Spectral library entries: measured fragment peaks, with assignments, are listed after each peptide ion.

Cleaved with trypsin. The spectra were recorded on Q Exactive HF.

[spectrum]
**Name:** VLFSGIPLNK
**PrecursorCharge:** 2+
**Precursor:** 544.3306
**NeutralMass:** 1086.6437
> 84.081 (rel. int. 14) "imm. K-NH3"
> 86.097 (rel. int. 100) "imm. L/I"
> 102.055 (rel. int. 5)
> 110.071 (rel. int. 8)
> 120.081 (rel. int. 53) "imm. F"
> 129.102 (rel. int. 23) "y1-H2O"
> 136.076 (rel. int. 17)
> 147.113 (rel. int. 7) "y1"
> 175.119 (rel. int. 6)
> 185.165 (rel. int. 39) "a2"
> 201.123 (rel. int. 5)
> 207.113 (rel. int. 4)
> 213.159 (rel. int. 20) "b2"
> 227.102 (rel. int. 3)
> 233.164 (rel. int. 4)
> 244.129 (rel. int. 2) "y2-NH3"
> 261.155 (rel. int. 7) "y2"
> 292.128 (rel. int. 2) "int FSG"
> 314.207 (rel. int. 2)
> 325.187 (rel. int. 4) "int PLN"
> 343.197 (rel. int. 1)
> 377.217 (rel. int. 2)
> 405.213 (rel. int. 1) "int LFSG"
> 453.282 (rel. int. 1) "y4-H2O"
> 454.264 (rel. int. 2) "y4-NH3"
> 471.292 (rel. int. 25) "y4"
> 530.304 (rel. int. 2)
> 641.398 (rel. int. 3) "y6"
> 716.382 (rel. int. 1)
> 728.429 (rel. int. 7) "y7"
> 875.497 (rel. int. 8) "y8"
Confidence: 99%

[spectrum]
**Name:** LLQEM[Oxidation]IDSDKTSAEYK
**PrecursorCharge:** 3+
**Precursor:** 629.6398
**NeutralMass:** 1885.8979
> 130.086 (rel. int. 27) "y1-NH3"
> 136.076 (rel. int. 42) "imm. Y"
> 143.118 (rel. int. 22)
> 147.113 (rel. int. 39) "y1"
> 169.097 (rel. int. 10)
> 175.119 (rel. int. 26)
> 186.124 (rel. int. 12)
> 199.180 (rel. int. 100) "a2"
> 204.134 (rel. int. 13)
> 216.098 (rel. int. 30)
> 227.175 (rel. int. 26) "b2"
> 235.119 (rel. int. 11)
> 240.170 (rel. int. 13)
> 246.156 (rel. int. 19)
> 260.106 (rel. int. 12)
> 270.145 (rel. int. 5)
> 277.085 (rel. int. 13) "int EM[Oxidation]"
> 285.134 (rel. int. 17)
> 297.155 (rel. int. 4)
> 305.182 (rel. int. 12)
> 310.176 (rel. int. 43) "y2"
> 349.189 (rel. int. 4)
> 355.233 (rel. int. 4) "b3"
> 371.191 (rel. int. 4) "int LQE"
> 375.169 (rel. int. 6)
> 388.117 (rel. int. 24)
> 420.209 (rel. int. 6)
> 439.218 (rel. int. 4) "y3"
> 507.261 (rel. int. 5)
> 510.257 (rel. int. 5) "y4"
> 513.264 (rel. int. 13)
> 522.266 (rel. int. 18)
> 548.580 (rel. int. 4)
> 566.295 (rel. int. 4)
> 572.260 (rel. int. 13) "y10++"
> 592.279 (rel. int. 4)
> 597.287 (rel. int. 14) "y5"
> 621.335 (rel. int. 5)
> 670.323 (rel. int. 11) "y12-CH4SO++"
> 698.335 (rel. int. 17) "y6"
> 702.318 (rel. int. 15) "y12++"
> 717.830 (rel. int. 5)
> 757.834 (rel. int. 10) "y13-H2O++"
> 766.845 (rel. int. 15) "y13++"
> 790.359 (rel. int. 27)
> 822.362 (rel. int. 39) "y14-NH3++"
> 825.403 (rel. int. 10)
> 830.872 (rel. int. 21) "y14++"
> 882.439 (rel. int. 5)
> 888.416 (rel. int. 4)
> 896.434 (rel. int. 5)
> 904.485 (rel. int. 4)
> 942.475 (rel. int. 6)
> 972.536 (rel. int. 8)
> 973.544 (rel. int. 9)
> 989.527 (rel. int. 6)
> 997.486 (rel. int. 11) "b9-CH4SO"
> 1028.485 (rel. int. 11) "y9"
> 1033.530 (rel. int. 15)
> 1042.521 (rel. int. 14)
> 1105.701 (rel. int. 5)
> 1130.578 (rel. int. 10)
> 1143.514 (rel. int. 20) "y10"
> 1256.599 (rel. int. 4) "y11"
Confidence: 99%

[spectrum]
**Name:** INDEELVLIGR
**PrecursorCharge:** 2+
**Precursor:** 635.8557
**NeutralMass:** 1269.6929
> 101.071 (rel. int. 24)
> 102.055 (rel. int. 31) "imm. E"
> 110.072 (rel. int. 37)
> 120.081 (rel. int. 100)
> 129.102 (rel. int. 82)
> 136.076 (rel. int. 99)
> 147.113 (rel. int. 28)
> 175.119 (rel. int. 55) "y1"
> 183.113 (rel. int. 42)
> 187.144 (rel. int. 72)
> 200.139 (rel. int. 26) "a2"
> 211.108 (rel. int. 29) "b2-NH3"
> 215.139 (rel. int. 36)
> 228.134 (rel. int. 57) "b2"
> 232.140 (rel. int. 69) "y2"
> 245.077 (rel. int. 16) "int DE"
> 259.092 (rel. int. 9) "int EE"
> 276.134 (rel. int. 6)
> 284.197 (rel. int. 7) "int LIG"
> 314.207 (rel. int. 8)
> 326.134 (rel. int. 10) "b3-NH3"
> 332.125 (rel. int. 5)
> 342.093 (rel. int. 7)
> 343.161 (rel. int. 38) "b3"
> 345.224 (rel. int. 40) "y3"
> 359.119 (rel. int. 16) "int NDE"
> 374.118 (rel. int. 16) "int DEE"
> 385.244 (rel. int. 6)
> 409.171 (rel. int. 6)
> 427.181 (rel. int. 15)
> 441.282 (rel. int. 6) "y4-NH3"
> 448.214 (rel. int. 10)
> 455.178 (rel. int. 7) "b4-NH3"
> 458.308 (rel. int. 88) "y4"
> 471.135 (rel. int. 10)
> 487.204 (rel. int. 6) "int DEEL"
> 488.161 (rel. int. 17) "int NDEE"
> 556.225 (rel. int. 4)
> 557.376 (rel. int. 78) "y5"
> 566.208 (rel. int. 5)
> 584.215 (rel. int. 9) "b5-NH3"
> 601.245 (rel. int. 12) "b5"
> 607.318 (rel. int. 12)
> 660.293 (rel. int. 18)
> 670.460 (rel. int. 87) "y6"
> 700.316 (rel. int. 5)
> 720.404 (rel. int. 9)
> 773.376 (rel. int. 7)
> 781.490 (rel. int. 5) "y7-H2O"
> 796.370 (rel. int. 4) "b7-NH3"
> 799.503 (rel. int. 63) "y7"
> 829.478 (rel. int. 8)
> 849.448 (rel. int. 5)
> 857.430 (rel. int. 11)
> 886.459 (rel. int. 7)
> 910.534 (rel. int. 6) "y8-H2O"
> 920.482 (rel. int. 5)
> 928.545 (rel. int. 38) "y8"
> 958.498 (rel. int. 5)
> 1043.572 (rel. int. 89) "y9"
> 1056.566 (rel. int. 7)
> 1140.582 (rel. int. 7) "y10-NH3"
> 1157.615 (rel. int. 43) "y10"
> 1168.584 (rel. int. 6)
Confidence: 99%

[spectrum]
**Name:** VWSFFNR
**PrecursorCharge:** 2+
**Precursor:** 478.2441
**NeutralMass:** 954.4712
> 70.066 (rel. int. 21)
> 72.081 (rel. int. 62) "imm. V"
> 84.081 (rel. int. 16)
> 86.097 (rel. int. 100)
> 110.071 (rel. int. 10)
> 120.081 (rel. int. 60) "imm. F"
> 127.087 (rel. int. 29)
> 130.065 (rel. int. 11)
> 136.076 (rel. int. 24)
> 147.113 (rel. int. 9)
> 159.091 (rel. int. 11) "imm. W"
> 175.119 (rel. int. 12) "y1"
> 187.144 (rel. int. 10)
> 199.180 (rel. int. 6)
> 215.139 (rel. int. 4)
> 223.108 (rel. int. 3)
> 229.118 (rel. int. 2)
> 233.165 (rel. int. 3)
> 235.108 (rel. int. 3) "int SF"
> 239.113 (rel. int. 1)
> 258.160 (rel. int. 9) "a2"
> 286.155 (rel. int. 6) "b2"
> 289.162 (rel. int. 1) "y2"
> 299.062 (rel. int. 1)
> 436.229 (rel. int. 2) "y3"
> 483.232 (rel. int. 1)
> 517.273 (rel. int. 1)
> 583.299 (rel. int. 3) "y4"
> 643.787 (rel. int. 1)
> 670.329 (rel. int. 20) "y5"
> 856.407 (rel. int. 3) "y6"
Confidence: 99%

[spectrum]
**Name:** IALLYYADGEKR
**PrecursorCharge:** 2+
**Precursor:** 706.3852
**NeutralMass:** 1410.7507
> 101.071 (rel. int. 18)
> 110.071 (rel. int. 19)
> 120.081 (rel. int. 46)
> 129.102 (rel. int. 87)
> 136.076 (rel. int. 100) "imm. Y"
> 147.113 (rel. int. 29)
> 157.133 (rel. int. 21) "a2"
> 175.119 (rel. int. 38) "y1"
> 185.128 (rel. int. 74) "b2"
> 199.180 (rel. int. 19) "int LL-CO"
> 227.175 (rel. int. 11) "int LL"
> 235.144 (rel. int. 8)
> 244.165 (rel. int. 9)
> 249.159 (rel. int. 10) "int LY-CO"
> 253.190 (rel. int. 12)
> 254.149 (rel. int. 13)
> 277.154 (rel. int. 8) "int LY"
> 298.212 (rel. int. 56) "b3"
> 303.216 (rel. int. 9) "y2"
> 348.191 (rel. int. 6)
> 383.301 (rel. int. 6) "a4"
> 390.208 (rel. int. 2)
> 391.198 (rel. int. 3)
> 404.250 (rel. int. 2)
> 411.297 (rel. int. 5) "b4"
> 416.254 (rel. int. 4)
> 419.706 (rel. int. 2) "y7++"
> 433.279 (rel. int. 4)
> 440.217 (rel. int. 2) "int LYY"
> 461.275 (rel. int. 8) "int ALLY"
> 489.277 (rel. int. 24) "y4"
> 501.237 (rel. int. 6) "y8++"
> 536.197 (rel. int. 2)
> 553.272 (rel. int. 5)
> 557.780 (rel. int. 6) "y9++"
> 566.264 (rel. int. 2)
> 604.304 (rel. int. 7) "y5"
> 614.322 (rel. int. 6) "y10++"
> 642.381 (rel. int. 6)
> 649.841 (rel. int. 5) "y11++"
> 666.318 (rel. int. 2)
> 675.339 (rel. int. 23) "y6"
> 719.345 (rel. int. 2)
> 725.415 (rel. int. 2)
> 755.332 (rel. int. 2)
> 756.401 (rel. int. 6)
> 790.416 (rel. int. 5)
> 794.887 (rel. int. 2)
> 797.457 (rel. int. 2)
> 838.403 (rel. int. 37) "y7"
> 861.453 (rel. int. 2)
> 874.874 (rel. int. 2)
> 911.500 (rel. int. 2)
> 926.504 (rel. int. 2)
> 934.435 (rel. int. 6)
> 975.502 (rel. int. 2)
> 983.452 (rel. int. 2) "y8-H2O"
> 1001.467 (rel. int. 51) "y8"
> 1033.509 (rel. int. 2)
> 1114.552 (rel. int. 18) "y9"
> 1128.479 (rel. int. 2)
> 1139.551 (rel. int. 2)
> 1227.631 (rel. int. 8) "y10"
> 1298.675 (rel. int. 2) "y11"
Confidence: 99%

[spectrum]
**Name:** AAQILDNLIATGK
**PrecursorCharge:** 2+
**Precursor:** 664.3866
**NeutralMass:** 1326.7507
> 101.071 (rel. int. 69) "imm. Q"
> 110.072 (rel. int. 21)
> 115.087 (rel. int. 21) "a2"
> 120.081 (rel. int. 100)
> 129.102 (rel. int. 55) "y1-H2O"
> 136.076 (rel. int. 59)
> 143.081 (rel. int. 28) "b2"
> 147.113 (rel. int. 27) "y1"
> 175.119 (rel. int. 24)
> 197.128 (rel. int. 16)
> 201.123 (rel. int. 14)
> 204.134 (rel. int. 15) "y2"
> 214.155 (rel. int. 10)
> 228.134 (rel. int. 11)
> 235.107 (rel. int. 11)
> 242.149 (rel. int. 10)
> 243.109 (rel. int. 22)
> 260.087 (rel. int. 17)
> 271.140 (rel. int. 39) "b3"
> 283.142 (rel. int. 4)
> 300.155 (rel. int. 8)
> 305.182 (rel. int. 12) "y3"
> 326.171 (rel. int. 3)
> 339.166 (rel. int. 4)
> 343.161 (rel. int. 7) "int LDN"
> 356.193 (rel. int. 10)
> 373.171 (rel. int. 7)
> 376.219 (rel. int. 20) "y4"
> 384.224 (rel. int. 10) "b4"
> 407.156 (rel. int. 3)
> 416.239 (rel. int. 4)
> 428.250 (rel. int. 1)
> 456.245 (rel. int. 6) "int ILDN"
> 462.231 (rel. int. 2)
> 489.303 (rel. int. 7) "y5"
> 493.265 (rel. int. 2)
> 499.298 (rel. int. 9)
> 552.300 (rel. int. 1)
> 561.274 (rel. int. 1)
> 569.329 (rel. int. 3)
> 584.339 (rel. int. 4) "y11-H2O++"
> 601.282 (rel. int. 1)
> 614.331 (rel. int. 3)
> 647.326 (rel. int. 3)
> 673.312 (rel. int. 3)
> 674.312 (rel. int. 4)
> 716.428 (rel. int. 5) "y7"
> 727.407 (rel. int. 4)
> 741.408 (rel. int. 1)
> 814.434 (rel. int. 4) "y8-NH3"
> 831.459 (rel. int. 17) "y8"
> 842.437 (rel. int. 9)
> 848.398 (rel. int. 3)
> 857.472 (rel. int. 4)
> 859.373 (rel. int. 10)
> 877.434 (rel. int. 9)
> 927.962 (rel. int. 1)
> 944.539 (rel. int. 20) "y9"
> 955.513 (rel. int. 5)
> 972.460 (rel. int. 9)
> 985.517 (rel. int. 2)
> 1057.627 (rel. int. 10) "y10"
> 1085.541 (rel. int. 6)
> 1216.615 (rel. int. 1)
Confidence: 99%